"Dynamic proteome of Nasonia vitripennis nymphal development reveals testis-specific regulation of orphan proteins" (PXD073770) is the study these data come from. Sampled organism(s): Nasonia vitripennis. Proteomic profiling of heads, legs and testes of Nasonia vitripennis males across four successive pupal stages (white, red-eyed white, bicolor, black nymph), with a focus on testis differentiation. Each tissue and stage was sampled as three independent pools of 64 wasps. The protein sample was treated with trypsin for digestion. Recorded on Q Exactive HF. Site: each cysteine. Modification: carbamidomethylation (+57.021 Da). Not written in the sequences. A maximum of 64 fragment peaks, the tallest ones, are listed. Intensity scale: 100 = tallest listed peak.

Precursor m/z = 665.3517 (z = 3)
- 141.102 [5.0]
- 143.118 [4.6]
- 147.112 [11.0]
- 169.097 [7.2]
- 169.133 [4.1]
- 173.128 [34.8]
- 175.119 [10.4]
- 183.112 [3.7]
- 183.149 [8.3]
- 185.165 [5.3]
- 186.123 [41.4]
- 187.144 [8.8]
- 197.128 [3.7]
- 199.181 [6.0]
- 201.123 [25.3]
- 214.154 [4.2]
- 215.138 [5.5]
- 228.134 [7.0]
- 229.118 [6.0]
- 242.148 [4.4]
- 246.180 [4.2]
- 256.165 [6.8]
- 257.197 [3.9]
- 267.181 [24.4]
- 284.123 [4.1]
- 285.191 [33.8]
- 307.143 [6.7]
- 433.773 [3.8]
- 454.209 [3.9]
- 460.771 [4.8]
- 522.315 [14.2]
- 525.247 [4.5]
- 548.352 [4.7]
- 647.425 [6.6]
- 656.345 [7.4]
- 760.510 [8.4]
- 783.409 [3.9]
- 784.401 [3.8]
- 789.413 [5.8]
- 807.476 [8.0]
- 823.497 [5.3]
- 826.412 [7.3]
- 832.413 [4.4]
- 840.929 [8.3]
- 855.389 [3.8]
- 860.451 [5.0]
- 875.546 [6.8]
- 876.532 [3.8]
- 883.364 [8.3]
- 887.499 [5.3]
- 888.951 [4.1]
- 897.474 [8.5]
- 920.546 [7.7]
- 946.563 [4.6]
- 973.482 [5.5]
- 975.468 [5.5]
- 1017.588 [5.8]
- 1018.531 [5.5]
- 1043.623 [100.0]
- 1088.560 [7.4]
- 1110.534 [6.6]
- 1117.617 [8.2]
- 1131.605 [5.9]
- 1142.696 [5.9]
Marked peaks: 147.112 = y1 | 307.143 = y2 | 454.209 = y3 | 525.247 = y4 | 826.412 = y7 | 973.482 = y8 | 1110.534 = y9 | 840.929 = y14++ | 897.474 = y15++ | 201.123 = b2 | 832.413 = y14-NH3++ | 888.951 = y15-NH3++ | 183.112 = b2-H2O | 173.128 = a2
Proposed peptide: SLLNTINKHFSTLAFCK [highly likely]
Modifications: only the fixed ones
Molecular formula: C90H144N24O25S
Precursor error: -6.1 ppm
Matched intensity: 22%
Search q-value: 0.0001
Taxon: Nasonia vitripennis
Neutral mass: 1993.033 Da